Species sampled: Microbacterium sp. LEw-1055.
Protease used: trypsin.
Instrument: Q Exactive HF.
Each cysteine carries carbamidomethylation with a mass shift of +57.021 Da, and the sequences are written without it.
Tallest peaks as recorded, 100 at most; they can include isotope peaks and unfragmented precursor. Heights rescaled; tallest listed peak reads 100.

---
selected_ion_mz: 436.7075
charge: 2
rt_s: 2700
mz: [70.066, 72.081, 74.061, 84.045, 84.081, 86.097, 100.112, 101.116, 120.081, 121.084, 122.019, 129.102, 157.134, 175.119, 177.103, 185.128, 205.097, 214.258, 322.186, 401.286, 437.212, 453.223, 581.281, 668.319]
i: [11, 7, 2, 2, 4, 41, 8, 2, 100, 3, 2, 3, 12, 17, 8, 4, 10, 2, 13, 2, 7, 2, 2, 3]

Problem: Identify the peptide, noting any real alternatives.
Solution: FGSGAFMR, probability 99%

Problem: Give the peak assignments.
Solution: 120.081 is imm. F | 175.119 is y1 | 205.097 is b2 | 177.103 is a2 | 121.084 is imm. F isotope | 668.319 is y6 | 581.281 is y5 | 453.223 is y3